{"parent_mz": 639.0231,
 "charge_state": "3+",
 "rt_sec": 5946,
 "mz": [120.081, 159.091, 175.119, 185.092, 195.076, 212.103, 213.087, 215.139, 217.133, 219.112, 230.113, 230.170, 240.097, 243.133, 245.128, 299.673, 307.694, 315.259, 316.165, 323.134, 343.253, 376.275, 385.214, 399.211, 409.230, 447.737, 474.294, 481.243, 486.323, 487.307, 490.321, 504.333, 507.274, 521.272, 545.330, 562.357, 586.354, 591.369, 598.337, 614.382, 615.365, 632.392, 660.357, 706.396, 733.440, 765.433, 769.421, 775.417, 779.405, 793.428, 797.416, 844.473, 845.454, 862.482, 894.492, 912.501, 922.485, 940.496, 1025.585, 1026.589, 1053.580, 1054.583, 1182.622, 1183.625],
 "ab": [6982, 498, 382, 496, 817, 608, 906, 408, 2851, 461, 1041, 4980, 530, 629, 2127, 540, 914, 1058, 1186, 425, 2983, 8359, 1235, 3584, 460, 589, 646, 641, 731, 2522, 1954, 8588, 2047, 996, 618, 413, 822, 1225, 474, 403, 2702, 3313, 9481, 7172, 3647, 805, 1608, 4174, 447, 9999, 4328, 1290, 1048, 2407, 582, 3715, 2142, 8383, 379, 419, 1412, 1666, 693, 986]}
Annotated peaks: 376.275 (y1 +K[+229.1629]), 504.333 (y2 +Q), 632.392 (y3 +Q), 733.440 (y4 +T), 862.482 (y5 +E), 343.253 (b1 +[+229.1629]-L), 490.321 (b2 +F), 591.369 (b3 +T), 706.396 (b4 +D), 793.428 (b5 +S), 940.496 (b6 +F), 1053.580 (b7 +I), 1182.622 (b8 +E), 486.323 (y2-H2O), 487.307 (y2-NH3), 614.382 (y3-H2O), 615.365 (y3-NH3), 844.473 (y5-H2O), 845.454 (y5-NH3), 775.417 (b5-H2O), 922.485 (b6-H2O), 315.259 (a1), 765.433 (a5), 912.501 (a6), 1025.585 (a7), 212.103 (int(TQ-H2O)), 215.139 (int(IE-CO)), 230.113 (int(TQ)), 243.133 (int(IE)), 120.081 (immonium F), 230.170 (whole tag), 1026.589 (a7 iso1), 1054.583 (b7 iso1), 1183.625 (b8 iso1)
Peptide call: [+229.1629]-LFTDSFIETQQK[+229.1629]
Match confidence: 99%
Runners-up: none in contention
Formula: C82[13C]8H141N17[15N]2O26; Calculated mass: 1914.0504 Da; Mass error: -1.5 ppm; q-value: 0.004; Protein match: Serine protease inhibitor 27A (Spn27A, Q9V3N1); Protein positions: 162-173; Organism: Drosophila melanogaster; Residues whose order the peaks leave open: none

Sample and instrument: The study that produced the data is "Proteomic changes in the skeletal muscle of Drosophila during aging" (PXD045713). Sample: Drosophila melanogaster. Experimental condition: run type: fraction series; strain: w1118; material: thorax (skeletal muscle), male; mixed conditions: age 1 week and 8 weeks; fraction: 2. Digestion protease: trypsin. Peptides were fragmented with HCD and the spectra were recorded on Orbitrap Fusion.